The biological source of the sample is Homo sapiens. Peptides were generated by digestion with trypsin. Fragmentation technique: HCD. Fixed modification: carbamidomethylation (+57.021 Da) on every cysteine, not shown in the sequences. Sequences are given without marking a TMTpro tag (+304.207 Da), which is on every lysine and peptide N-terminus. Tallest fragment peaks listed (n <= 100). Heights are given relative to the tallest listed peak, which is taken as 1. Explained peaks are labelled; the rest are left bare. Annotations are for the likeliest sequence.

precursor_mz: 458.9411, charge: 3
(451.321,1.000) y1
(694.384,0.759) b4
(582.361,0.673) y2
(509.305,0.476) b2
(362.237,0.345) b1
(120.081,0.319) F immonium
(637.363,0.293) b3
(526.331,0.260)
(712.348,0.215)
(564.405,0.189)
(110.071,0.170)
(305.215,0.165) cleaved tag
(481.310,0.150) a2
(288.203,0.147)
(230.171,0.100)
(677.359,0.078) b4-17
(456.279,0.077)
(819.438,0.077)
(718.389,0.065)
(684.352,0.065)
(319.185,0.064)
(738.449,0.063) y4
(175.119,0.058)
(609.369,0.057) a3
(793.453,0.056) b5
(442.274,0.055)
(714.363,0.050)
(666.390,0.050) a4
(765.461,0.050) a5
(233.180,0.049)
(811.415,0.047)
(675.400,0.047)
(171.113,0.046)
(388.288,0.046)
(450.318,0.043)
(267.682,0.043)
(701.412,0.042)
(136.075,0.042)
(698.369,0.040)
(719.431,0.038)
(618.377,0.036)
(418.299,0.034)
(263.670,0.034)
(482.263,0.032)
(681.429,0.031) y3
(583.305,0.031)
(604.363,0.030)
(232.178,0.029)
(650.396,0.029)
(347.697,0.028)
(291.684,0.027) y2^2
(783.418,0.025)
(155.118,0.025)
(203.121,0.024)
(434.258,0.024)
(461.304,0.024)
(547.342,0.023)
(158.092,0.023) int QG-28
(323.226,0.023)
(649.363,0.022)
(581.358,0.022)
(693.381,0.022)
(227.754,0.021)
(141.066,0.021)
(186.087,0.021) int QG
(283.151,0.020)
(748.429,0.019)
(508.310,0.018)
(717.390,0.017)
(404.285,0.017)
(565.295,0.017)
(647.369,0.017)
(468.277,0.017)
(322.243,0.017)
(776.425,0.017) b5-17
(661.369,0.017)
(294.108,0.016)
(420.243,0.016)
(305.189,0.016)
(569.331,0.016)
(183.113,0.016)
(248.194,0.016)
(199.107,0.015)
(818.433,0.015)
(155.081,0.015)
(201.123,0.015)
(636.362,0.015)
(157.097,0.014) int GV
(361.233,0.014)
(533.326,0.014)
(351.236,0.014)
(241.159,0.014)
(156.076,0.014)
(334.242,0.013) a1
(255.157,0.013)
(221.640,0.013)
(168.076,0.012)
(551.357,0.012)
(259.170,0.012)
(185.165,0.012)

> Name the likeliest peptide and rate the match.
GFQGVMK (confidence 99%)

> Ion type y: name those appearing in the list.
y1, y2, y3 and y4.

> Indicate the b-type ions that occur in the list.
b1, b2, b3, b4 and b5.

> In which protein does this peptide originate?
Large ribosomal subunit protein uL3m (MRPL3, P09001), residues 214 to 220.

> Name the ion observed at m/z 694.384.
What appears at m/z 694.384 is b4, namely the first 4 residues (GFQG), charge 1+.